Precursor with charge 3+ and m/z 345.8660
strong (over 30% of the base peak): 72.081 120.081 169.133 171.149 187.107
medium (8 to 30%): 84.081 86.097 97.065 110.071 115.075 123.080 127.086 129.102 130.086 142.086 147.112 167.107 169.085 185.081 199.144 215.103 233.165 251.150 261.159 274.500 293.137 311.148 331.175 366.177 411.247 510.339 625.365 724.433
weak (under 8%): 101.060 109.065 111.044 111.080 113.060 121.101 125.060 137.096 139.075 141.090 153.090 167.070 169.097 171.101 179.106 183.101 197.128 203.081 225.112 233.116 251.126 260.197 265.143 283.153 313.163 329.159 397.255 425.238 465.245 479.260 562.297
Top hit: DVPVDLHLK (prob. 0.99)
Formula: C47H78N12O14
Intensity explained: 44%
Taxon: Mus musculus
Order not shown by the fragments: D1-V2
Marked peaks: 187.107 a2; 72.081 V immonium; 86.097 L/I immonium; 625.365 y5; 366.177 int DLH; 110.071 H immonium; 724.433 y6; 84.081 K-17 immonium; 147.112 y1; 129.102 y1-18; 411.247 y7^2; 130.086 y1-17; 510.339 y4; 274.500 y7^3; 215.103 b2; 397.255 y3; 260.197 y2; 562.297 int PVDLH; 465.245 int VDLH; 479.260 int DLHL; 425.238 int PVDL

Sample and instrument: Sample organism: Mus musculus. The study asks how Anks3 mediates cilia-dependent polycystin signaling in the kidney. Anks3 was immunoprecipitated from primary kidney cell cultures of an inducible Pkd1 conditional mouse line, with (Pkd1 knockout) or without (wild type) in vitro doxycycline induction, three mice each. The Anks3 interactors and phosphorylation changes were compared by label-free proteomics. Recorded for this sample: strain: Pkd1 flox/flox; Pax8rtTA; TetOCre; material: primary kidney cell culture; extract: anti-Anks3 immunoprecipitate, 75 kDa gel band. The protease used was trypsin. Analysis was carried out on Q Exactive Plus.